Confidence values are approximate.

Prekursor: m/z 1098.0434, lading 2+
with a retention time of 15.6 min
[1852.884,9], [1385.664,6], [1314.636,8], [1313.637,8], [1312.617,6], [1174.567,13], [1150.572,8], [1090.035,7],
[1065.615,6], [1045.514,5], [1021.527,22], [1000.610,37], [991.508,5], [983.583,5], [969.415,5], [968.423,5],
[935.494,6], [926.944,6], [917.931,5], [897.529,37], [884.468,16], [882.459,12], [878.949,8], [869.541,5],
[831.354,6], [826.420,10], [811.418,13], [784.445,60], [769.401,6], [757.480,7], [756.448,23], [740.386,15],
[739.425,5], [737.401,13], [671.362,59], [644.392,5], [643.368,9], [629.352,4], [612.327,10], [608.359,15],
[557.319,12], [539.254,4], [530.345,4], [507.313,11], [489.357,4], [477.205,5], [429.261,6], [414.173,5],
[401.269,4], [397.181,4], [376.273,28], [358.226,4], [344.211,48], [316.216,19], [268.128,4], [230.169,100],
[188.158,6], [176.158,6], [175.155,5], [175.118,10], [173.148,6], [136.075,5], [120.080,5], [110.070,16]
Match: [TMT6plex]-NPGNQAAYEHFETMK[TMT6plex]
Confidence: 99%
Modified residues: a TMT 6/10/11-plex tag on the N-terminus and a TMT 6/10/11-plex tag on K15 | Mass error: -7.3 ppm | Share of listed intensity explained: 49% | Bond coverage: 12 of 14 | Measured neutral mass: 2194.072 Da
Assignments: [(376.273, "y1"), (507.313, "y2"), (608.359, "y3"), (737.401, "y4"), (884.468, "y5"), (1021.527, "y6"), (1150.572, "y7"), (1313.637, "y8"), (344.211, "b1"), (612.327, "b4"), (740.386, "b5"), (811.418, "b6"), (882.459, "b7"), (1045.514, "b8"), (1174.567, "b9"), (917.931, "y14-17(2+)"), (316.216, "a1"), (397.181, "internal-PGNQ"), (414.173, "internal-EHF"), (539.254, "internal-PGNQAA"), (110.070, "imm H"), (120.080, "imm F"), (136.075, "imm Y"), (230.169, "tag ion"), (1314.636, "y8 iso1")]

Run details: The digest was prepared with trypsin. Fragmentation mode: HCD.